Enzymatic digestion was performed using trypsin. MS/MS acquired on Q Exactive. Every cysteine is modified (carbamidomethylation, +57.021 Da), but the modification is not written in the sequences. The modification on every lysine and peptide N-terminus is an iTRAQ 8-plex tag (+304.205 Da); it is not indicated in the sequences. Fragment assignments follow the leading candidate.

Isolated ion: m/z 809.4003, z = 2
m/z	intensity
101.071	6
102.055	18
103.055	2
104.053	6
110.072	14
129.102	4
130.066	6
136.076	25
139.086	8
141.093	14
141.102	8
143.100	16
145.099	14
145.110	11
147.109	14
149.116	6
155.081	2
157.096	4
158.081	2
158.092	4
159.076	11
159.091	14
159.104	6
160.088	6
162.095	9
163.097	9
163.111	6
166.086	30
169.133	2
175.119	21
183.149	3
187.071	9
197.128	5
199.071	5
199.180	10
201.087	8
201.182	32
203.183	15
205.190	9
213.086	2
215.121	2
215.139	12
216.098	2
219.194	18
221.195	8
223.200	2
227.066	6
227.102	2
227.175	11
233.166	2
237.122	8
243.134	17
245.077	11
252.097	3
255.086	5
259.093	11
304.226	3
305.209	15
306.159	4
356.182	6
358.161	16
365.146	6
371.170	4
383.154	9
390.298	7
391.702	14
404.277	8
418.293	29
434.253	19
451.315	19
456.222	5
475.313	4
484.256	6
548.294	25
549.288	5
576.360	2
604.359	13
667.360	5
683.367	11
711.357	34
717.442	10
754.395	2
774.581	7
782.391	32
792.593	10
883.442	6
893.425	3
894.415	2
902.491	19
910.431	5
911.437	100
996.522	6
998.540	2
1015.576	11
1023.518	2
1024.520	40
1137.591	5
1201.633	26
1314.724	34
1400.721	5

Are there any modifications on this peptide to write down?
No, there is none to report.

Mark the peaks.
b5	911.437
b6	1024.520
b3	711.357
b4	782.391
y1	166.086
b2	548.294
Imm-Y	136.076
b1	434.253
Imm-E	102.055
int. LED	358.161
cleaved tag	305.209
a3	683.367
y2	237.122
a6	996.522
a5	883.442
b7	1137.591
b5-H2O	893.425
a4	754.395
b5-NH3	894.415

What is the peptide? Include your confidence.
1) ENYAELLEDAF, probability 99%

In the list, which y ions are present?
y1 and y2.

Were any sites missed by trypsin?
None present.

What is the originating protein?
Collagen alpha-1(VI) chain (COL6A1, P12109), residues 791 to 801.